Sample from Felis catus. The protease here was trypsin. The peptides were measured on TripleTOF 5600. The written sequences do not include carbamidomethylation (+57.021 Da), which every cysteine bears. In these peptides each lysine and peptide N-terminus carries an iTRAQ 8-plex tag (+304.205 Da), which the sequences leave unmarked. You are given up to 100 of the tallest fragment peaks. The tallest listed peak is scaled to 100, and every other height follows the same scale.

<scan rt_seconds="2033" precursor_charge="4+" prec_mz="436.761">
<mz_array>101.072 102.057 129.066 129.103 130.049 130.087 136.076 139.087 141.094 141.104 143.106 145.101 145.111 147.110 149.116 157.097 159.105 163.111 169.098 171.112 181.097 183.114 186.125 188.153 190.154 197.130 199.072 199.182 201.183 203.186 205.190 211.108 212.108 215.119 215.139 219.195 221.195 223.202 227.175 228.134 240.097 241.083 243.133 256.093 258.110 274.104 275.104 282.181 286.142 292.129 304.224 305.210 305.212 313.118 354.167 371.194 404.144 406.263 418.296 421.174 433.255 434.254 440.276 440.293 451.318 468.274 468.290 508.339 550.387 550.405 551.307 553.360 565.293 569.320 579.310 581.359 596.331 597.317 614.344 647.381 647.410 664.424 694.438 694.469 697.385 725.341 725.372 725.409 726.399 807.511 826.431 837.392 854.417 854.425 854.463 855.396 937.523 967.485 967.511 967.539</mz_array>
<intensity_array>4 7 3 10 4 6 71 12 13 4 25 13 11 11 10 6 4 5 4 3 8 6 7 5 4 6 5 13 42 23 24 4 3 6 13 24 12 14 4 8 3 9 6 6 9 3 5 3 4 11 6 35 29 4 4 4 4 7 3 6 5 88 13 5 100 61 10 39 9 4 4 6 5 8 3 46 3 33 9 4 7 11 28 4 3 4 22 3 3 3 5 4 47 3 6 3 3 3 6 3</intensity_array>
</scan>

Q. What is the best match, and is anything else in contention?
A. EYQELLNVK
Chance of being right: 90%

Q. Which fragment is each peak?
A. 101.072 = Imm-Q, 136.076 = Imm-Y, 305.212 = intact tag, 371.194 = internal QEL, 406.263 = a1, 434.254 = b1, 451.318 = y1, 550.387 = y2, 569.320 = a2, 579.310 = b2-H2O, 597.317 = b2, 647.381 = y8-NH3++, 647.410 = y3-NH3, 664.424 = y3, 697.385 = a3, 725.372 = b3, 837.392 = b4-NH3, 854.417 = b4, 967.511 = b5

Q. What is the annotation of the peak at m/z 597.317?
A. m/z 597.317 corresponds to b2, i.e. the first 2 residues (EY), charge 1+.

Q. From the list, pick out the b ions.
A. b1, b2, b3, b4 and b5.

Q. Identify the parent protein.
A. Peripherin (PRPH, A0ABI7ZKE3), residues 429 to 437.